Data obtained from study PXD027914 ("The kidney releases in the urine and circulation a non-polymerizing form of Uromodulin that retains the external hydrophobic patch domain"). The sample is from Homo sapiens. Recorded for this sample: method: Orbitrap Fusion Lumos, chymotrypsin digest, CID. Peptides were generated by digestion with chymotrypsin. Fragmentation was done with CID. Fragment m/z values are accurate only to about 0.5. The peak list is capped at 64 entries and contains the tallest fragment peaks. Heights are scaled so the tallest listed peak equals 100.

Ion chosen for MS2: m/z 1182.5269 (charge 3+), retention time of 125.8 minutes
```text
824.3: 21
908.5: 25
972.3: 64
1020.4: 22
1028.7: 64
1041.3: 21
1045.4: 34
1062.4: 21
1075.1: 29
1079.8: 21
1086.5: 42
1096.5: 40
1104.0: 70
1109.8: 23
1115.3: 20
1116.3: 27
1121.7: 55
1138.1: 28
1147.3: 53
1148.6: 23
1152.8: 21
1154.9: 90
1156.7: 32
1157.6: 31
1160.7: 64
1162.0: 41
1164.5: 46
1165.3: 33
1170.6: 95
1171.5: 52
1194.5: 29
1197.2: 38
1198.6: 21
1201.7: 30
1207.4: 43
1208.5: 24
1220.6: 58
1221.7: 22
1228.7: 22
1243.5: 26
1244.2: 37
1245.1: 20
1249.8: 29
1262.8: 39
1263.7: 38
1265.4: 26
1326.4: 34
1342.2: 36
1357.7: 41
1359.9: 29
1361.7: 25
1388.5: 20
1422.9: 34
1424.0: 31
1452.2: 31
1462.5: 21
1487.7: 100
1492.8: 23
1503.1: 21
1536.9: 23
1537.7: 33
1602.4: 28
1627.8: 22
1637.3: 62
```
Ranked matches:
#1 C(cam)IAEVENDEM(ox)PADLPSLAADFVESKDVC(cam)KNY, fairly confident, 90%
Modifications: carbamidomethylation on C1, oxidation on M10 and carbamidomethylation on C28 | Formula: C150H233N37O56S3 | Calculated monoisotopic mass: 3544.5684 Da | Mass error: -2.7 ppm | Source protein: Albumin (ALB, P02768) | Location: 313-343 | Taxon: Homo sapiens | Precursor neutral mass: 3544.559 Da | Peptide ends: one end was not made by the enzyme | Order taken from the database: C1-E4, V5-E6, N7-E9, P15-D20, F21-Y31
Peak annotations:
908.5	y7-H2O
972.3	y17++
1028.7	y18++
1079.8	b20++
1086.5	y19++
1121.7	y20++
1207.4	b10
1208.5	b10 13C
1243.5	y22++
1388.5	y11
1422.9	y25++
1536.9	y27++
1627.8	y14-H2O or y29-H2O++